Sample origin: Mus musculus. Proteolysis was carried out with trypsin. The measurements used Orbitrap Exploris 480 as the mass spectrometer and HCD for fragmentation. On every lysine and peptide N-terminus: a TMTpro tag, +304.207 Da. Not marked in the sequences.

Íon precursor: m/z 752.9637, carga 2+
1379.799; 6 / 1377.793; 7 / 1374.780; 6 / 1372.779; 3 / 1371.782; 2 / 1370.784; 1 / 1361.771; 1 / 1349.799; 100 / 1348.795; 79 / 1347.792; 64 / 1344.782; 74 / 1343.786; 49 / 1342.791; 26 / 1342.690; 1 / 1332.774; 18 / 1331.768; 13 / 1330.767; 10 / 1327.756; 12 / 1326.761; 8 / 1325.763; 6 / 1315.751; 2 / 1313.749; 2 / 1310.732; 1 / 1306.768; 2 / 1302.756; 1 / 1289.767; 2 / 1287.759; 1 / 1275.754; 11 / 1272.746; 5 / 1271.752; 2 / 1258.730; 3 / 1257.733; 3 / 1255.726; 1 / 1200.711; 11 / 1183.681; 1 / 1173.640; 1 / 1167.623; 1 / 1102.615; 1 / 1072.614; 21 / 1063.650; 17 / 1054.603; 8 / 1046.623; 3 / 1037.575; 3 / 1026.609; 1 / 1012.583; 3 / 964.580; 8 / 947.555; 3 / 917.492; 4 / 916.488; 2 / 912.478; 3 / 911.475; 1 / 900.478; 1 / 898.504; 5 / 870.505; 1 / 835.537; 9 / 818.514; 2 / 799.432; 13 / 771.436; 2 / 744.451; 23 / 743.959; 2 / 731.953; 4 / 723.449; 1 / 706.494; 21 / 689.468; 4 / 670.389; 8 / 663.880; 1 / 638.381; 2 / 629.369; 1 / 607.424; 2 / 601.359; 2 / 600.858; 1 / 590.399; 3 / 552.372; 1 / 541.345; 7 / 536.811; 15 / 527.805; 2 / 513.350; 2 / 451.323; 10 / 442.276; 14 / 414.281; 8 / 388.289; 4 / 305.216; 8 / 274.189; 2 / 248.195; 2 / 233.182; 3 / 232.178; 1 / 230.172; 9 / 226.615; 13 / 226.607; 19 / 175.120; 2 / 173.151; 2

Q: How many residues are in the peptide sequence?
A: Number of residues: 7.

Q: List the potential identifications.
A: {"HVEEVRK": 0.99}

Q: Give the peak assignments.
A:
305.216: intact tag
414.281: a1+
442.276: b1+
451.323: y1+
513.350: a2+
527.805: b6++
541.345: b2+
590.399: y2-NH3+
607.424: y2+
670.389: b3+
689.468: y3-NH3+
706.494: y3+
743.959: precursor-H2O++
744.451: precursor-NH3++
771.436: a4+
799.432: b4+
818.514: y4-NH3+
835.537: y4+
870.505: a5+
898.504: b5+
947.555: y5-NH3+
964.580: y5+
1026.609: a6+
1037.575: b6-NH3+
1046.623: y6-NH3+
1054.603: b6+
1063.650: y6+